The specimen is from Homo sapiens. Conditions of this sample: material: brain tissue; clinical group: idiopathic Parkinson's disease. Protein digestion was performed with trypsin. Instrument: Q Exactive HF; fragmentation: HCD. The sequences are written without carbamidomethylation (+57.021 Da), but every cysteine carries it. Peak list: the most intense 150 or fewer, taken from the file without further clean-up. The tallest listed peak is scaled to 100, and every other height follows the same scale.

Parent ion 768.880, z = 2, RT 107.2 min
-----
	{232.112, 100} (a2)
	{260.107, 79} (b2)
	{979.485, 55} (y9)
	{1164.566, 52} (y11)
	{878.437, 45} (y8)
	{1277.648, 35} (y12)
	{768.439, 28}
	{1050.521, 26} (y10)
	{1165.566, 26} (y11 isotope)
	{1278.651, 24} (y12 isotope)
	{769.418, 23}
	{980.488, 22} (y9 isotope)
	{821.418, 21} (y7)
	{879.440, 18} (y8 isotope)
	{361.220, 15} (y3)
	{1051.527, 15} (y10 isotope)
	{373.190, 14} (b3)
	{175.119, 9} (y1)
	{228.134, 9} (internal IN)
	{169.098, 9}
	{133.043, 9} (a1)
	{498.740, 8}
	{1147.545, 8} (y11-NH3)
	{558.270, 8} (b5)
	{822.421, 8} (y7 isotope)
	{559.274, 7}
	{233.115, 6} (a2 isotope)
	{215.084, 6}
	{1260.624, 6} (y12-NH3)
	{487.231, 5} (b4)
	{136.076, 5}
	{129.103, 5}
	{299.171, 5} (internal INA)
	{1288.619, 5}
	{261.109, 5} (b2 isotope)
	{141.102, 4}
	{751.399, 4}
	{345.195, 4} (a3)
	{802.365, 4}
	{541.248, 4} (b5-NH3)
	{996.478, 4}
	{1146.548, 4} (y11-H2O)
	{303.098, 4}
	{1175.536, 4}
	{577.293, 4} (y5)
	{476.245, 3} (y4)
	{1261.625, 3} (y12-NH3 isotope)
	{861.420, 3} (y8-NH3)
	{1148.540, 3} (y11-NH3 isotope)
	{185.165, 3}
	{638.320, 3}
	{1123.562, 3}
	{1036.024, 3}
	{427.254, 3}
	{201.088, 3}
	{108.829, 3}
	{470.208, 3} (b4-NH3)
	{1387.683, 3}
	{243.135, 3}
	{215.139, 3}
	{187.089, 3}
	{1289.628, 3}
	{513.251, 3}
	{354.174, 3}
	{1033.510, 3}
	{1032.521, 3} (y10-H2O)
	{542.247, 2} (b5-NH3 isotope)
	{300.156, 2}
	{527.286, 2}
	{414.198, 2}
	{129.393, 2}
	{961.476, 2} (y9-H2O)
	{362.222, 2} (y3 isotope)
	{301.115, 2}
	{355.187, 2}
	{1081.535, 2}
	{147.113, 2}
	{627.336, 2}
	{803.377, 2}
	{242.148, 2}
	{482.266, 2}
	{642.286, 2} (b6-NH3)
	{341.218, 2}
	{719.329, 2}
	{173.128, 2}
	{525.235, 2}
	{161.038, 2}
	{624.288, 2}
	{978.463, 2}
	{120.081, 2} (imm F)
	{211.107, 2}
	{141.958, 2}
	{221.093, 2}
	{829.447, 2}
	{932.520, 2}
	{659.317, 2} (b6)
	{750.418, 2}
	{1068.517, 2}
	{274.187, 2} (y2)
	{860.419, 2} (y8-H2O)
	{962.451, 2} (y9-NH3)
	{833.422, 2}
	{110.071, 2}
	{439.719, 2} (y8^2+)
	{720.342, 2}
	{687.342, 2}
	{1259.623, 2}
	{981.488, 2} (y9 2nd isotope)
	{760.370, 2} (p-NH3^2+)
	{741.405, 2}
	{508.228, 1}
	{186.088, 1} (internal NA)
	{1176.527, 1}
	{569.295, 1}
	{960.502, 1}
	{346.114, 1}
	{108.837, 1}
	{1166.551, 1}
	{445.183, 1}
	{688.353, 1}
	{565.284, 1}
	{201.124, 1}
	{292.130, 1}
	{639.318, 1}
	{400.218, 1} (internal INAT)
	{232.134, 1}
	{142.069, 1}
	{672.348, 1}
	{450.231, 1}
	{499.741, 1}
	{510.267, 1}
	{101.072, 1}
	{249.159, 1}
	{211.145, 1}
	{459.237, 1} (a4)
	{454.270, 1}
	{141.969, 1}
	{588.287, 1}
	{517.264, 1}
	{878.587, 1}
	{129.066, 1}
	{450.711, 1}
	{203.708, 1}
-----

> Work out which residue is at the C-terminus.
Arginine, R.

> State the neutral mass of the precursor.
Taking the proton mass 1.00728 off the m/z and then multiplying by 2 gives 1535.745 Da.

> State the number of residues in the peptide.
It has 14 residues.

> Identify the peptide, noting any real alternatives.
CVINATGPFTDSVR
How sure: almost certain, 99%

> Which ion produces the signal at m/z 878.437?
The peak at m/z 878.437 comes from y8, that is, the last 8 residues (GPFTDSVR), charge 1+.

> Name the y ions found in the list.
y1, y2, y3, y4, y5, y7, y8, y9, y10, y11 and y12.

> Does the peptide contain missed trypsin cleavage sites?
None were missed.

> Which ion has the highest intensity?
Assignment for m/z 232.112: a2, i.e. the first 2 residues (CV), charge 1+, minus CO.